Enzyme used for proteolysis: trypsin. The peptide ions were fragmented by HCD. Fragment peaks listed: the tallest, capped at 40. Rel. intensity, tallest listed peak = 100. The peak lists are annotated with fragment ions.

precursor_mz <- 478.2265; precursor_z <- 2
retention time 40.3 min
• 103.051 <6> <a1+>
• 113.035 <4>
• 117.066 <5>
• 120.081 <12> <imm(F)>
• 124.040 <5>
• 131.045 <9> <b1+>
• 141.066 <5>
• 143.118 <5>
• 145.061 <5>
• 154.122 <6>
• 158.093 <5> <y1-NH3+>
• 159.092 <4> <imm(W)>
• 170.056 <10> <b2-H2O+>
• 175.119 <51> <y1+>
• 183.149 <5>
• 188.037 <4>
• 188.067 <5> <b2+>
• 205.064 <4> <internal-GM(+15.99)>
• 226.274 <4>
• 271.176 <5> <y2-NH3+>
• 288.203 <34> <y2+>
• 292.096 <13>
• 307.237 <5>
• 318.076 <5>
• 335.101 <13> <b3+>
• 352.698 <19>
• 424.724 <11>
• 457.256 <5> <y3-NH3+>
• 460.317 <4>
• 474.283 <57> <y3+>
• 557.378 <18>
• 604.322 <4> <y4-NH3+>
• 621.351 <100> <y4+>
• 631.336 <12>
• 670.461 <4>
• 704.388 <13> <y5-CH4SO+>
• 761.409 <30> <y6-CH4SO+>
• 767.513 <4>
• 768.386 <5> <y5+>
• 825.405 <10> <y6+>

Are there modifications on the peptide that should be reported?
Yes, it has carbamylation on the N-terminus and oxidation on M3.

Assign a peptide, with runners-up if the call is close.
(+43.01)-SGM(+15.99)FWLR, 0.90

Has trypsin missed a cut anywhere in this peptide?
There are none.

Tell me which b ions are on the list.
b1, b2 and b3.

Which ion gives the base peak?
The ion y4+ accounts for m/z 621.351: the last 4 residues (FWLR), charge 1+.

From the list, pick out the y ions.
y1, y2, y3, y4, y5 and y6.